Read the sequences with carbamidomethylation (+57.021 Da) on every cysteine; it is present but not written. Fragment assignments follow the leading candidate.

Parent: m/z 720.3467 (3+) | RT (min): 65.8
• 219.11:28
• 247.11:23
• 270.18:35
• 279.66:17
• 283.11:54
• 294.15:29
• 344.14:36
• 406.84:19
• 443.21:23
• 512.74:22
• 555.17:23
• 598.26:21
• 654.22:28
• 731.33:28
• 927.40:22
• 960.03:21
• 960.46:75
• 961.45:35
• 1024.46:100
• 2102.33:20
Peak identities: 294.15 [y2 +M(ox)K], 927.40 [y8], 1024.46 [y9 +P], 512.74 [y9++], 555.17 [b4], 960.46 [y9-CH4SO], 247.11 [b2-CH4SO], 283.11 [a2], 270.18 [int. VLG], 344.14 [int. DEV], 443.21 [int. DEVV]
Sequence: M(ox)YDEVVVLGLPTSSKDDM(ox)K [0.60]

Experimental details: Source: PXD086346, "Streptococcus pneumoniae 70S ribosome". The sample was obtained from Streptococcus pneumoniae TIGR4. Sample details: strain: TIGR4; material: purified 70S ribosome; genotype: wild type; extract: in-gel trypsin digest, three gel slices. The sample was digested using trypsin. For these measurements the instrument was Q Exactive HF.